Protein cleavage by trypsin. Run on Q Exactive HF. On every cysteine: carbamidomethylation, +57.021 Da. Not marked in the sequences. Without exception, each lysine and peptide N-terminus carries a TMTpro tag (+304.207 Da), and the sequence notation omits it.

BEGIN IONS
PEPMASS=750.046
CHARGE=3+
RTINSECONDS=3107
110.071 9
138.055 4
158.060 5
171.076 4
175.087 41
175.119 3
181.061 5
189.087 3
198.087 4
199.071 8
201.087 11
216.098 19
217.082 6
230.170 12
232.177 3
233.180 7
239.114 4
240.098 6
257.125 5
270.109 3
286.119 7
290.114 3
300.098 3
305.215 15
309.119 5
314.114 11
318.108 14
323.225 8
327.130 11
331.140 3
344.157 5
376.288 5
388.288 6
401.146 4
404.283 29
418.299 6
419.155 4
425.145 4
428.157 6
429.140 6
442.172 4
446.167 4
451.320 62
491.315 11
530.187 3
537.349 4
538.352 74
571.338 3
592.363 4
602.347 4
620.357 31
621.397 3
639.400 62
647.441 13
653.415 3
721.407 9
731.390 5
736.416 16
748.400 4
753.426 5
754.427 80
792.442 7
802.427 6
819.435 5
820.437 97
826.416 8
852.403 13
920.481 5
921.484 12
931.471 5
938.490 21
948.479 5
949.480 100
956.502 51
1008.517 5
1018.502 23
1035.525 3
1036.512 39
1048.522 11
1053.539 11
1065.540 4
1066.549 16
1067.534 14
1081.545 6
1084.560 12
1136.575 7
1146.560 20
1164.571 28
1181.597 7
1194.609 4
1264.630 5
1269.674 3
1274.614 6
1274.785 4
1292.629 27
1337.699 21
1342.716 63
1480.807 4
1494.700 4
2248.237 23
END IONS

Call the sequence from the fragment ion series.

Precursor m/z 750.046, charge 3+, neutral mass 2247.116 Da.

Beginning at water plus a proton (19.018), read the y ions from the C-terminus:
y1 451.320: +432.302 = K(+304.21)
y2 538.352: +87.032 = S
y3 639.400: +101.048 = T
y4 754.427: +115.027 = D
y ion 956.502: +202.075 = a mass that would fit A + M, or D + S
y ion 1084.560: +128.058 = Q
Taking the last y ion from MH+ leaves 1163.56 = an unread stretch

From the N-terminus, the b series, with one proton (1.007) as its origin:
b1 404.283: +403.276 = V with the terminal +304.21
b2 491.315: +87.032 = S
b3 620.357: +129.042 = E
b5 820.437: +200.080 = a mass that would fit A + E
b6 949.480: +129.043 = E
b7 1036.512: +87.032 = S
b8 1164.571: +128.059 = Q
b9 1292.629: +128.058 = Q
b ion 1494.700: +202.071 = a mass that would fit A + M, or D + S

Combined: VSE[200.080]ESQQ[202.071]DTSK. These steps give only the mass of each gap.

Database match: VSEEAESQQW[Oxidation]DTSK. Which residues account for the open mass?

200.080: EA, 200.080 by calculation
202.071: W[Oxidation], 202.074 by calculation
Its calculated mass is 2247.115 Da, and the precursor gives 2247.116.

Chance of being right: 90%
Peak labels: 171.076 is internal TS-H2O | 189.087 is internal TS | 198.087 is internal SQ-H2O | 199.071 is internal SE-H2O | 201.087 is internal EA | 216.098 is internal SQ | 217.082 is internal SE | 257.125 is internal QQ | 290.114 is internal W[Oxidation]D-CO | 305.215 is whole tag | 318.108 is internal W[Oxidation]D | 331.140 is internal QW[Oxidation] | 344.157 is internal SQQ | 376.288 is a1 | 401.146 is internal W[Oxidation]DT-H2O | 404.283 is b1 | 419.155 is internal W[Oxidation]DT | 446.167 is internal QW[Oxidation]D | 451.320 is y1 | 491.315 is b2 | 538.352 is y2 | 592.363 is a3 | 602.347 is b3-H2O | 620.357 is b3 | 639.400 is y3 | 731.390 is b4-H2O | 736.416 is y4-H2O | 754.427 is y4 | 792.442 is a5 | 802.427 is b5-H2O | 820.437 is b5 | 921.484 is a6 | 931.471 is b6-H2O | 938.490 is y5-H2O | 949.480 is b6 | 956.502 is y5 | 1008.517 is a7 | 1018.502 is b7-H2O | 1036.512 is b7 | 1066.549 is y6-H2O | 1067.534 is y6-NH3 | 1084.560 is y6 | 1136.575 is a8 | 1146.560 is b8-H2O | 1164.571 is b8 | 1194.609 is y7-H2O | 1264.630 is a9 | 1274.614 is b9-H2O | 1292.629 is b9 | 1494.700 is b10